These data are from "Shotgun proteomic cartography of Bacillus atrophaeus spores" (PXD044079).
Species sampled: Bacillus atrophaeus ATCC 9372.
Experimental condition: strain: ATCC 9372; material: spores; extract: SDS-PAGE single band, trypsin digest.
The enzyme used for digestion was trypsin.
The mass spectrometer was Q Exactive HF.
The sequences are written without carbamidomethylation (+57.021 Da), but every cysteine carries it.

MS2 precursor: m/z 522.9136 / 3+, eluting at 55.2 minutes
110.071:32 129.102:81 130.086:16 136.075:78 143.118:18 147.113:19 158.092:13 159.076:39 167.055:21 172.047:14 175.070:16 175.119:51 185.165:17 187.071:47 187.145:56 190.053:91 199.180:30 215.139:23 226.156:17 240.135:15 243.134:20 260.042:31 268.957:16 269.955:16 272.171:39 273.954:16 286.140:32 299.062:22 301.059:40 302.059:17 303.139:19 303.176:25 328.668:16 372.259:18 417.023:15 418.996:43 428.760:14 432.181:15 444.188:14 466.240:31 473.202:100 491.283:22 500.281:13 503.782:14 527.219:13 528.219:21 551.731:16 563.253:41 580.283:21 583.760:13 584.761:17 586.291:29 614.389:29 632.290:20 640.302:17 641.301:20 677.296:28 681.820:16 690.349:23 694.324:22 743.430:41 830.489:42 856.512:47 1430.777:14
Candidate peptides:
1. DAVLLHAENNYQR, carrying an aluminium ion in place of three protons (+23.958 Da) at an undetermined site (prob. 90%)
Source protein: Spore membrane component (BATR1942_09340, A0ABM5LYI6)
Position in protein: 29-41
Neutral mass: 1565.719 Da
Assigned peaks: 110.071 (imm. H) | 136.075 (imm. Y) | 158.092 (y1-NH3) | 159.076 (a2) | 175.119 (y1) | 187.071 (b2) | 286.140 (b3) | 303.176 (y2) | 466.240 (y3) | 528.219 (y8++) | 563.253 (y4-NH3) | 580.283 (y4) | 584.761 (y9++) | 632.290 (y10-H2O++) | 641.301 (y10++) | 677.296 (y5-NH3) | 681.820 (y11-H2O++) | 694.324 (y5)